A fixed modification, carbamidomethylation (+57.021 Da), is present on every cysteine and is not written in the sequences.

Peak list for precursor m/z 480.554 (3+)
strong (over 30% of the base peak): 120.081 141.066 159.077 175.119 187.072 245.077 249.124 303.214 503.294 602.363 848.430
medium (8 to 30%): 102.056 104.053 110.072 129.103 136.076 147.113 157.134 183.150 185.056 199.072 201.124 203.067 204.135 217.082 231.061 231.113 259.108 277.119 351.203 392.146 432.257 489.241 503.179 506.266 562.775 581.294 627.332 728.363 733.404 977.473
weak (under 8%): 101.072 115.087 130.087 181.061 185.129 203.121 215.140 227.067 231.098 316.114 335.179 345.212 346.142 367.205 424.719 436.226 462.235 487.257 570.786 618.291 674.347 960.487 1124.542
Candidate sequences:
* ADEFEDMVAEKR [99%]
Molecular formula: C60H94N16O23S
Monoisotopic mass: 1438.6398 Da
Neutral mass: 1438.640 Da
Residues whose order the peaks leave open: A1-D2
Ions assigned:
| m/z | ion |
|---|---|
| 175.12 | y1 |
| 303.21 | y2 |
| 432.26 | y3 |
| 503.29 | y4 |
| 602.36 | y5 |
| 733.40 | y6 |
| 367.21 | y6^2+ |
| 848.43 | y7 |
| 424.72 | y7^2+ |
| 977.47 | y8 |
| 489.24 | y8^2+ |
| 1124.54 | y9 |
| 562.78 | y9^2+ |
| 187.07 | b2 |
| 316.11 | b3 |
| 618.29 | y10-H2O^2+ |
| 159.08 | a2 |
| 217.08 | internal DE-CO |
| 227.07 | internal DE-H2O |
| 245.08 | internal DE |
| 249.12 | internal EF-CO |
| 259.11 | internal EF-H2O |
| 277.12 | internal EF |
| 346.14 | internal DMV |
| 392.15 | internal DEF |
| 102.06 | imm. E |
| 104.05 | imm. M |
| 120.08 | imm. F |

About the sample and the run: Sampled organism(s): Homo sapiens. Sample details: material: kidney tissue; method: LC-MS/MS, Q Exactive HF. Dissociation method: HCD.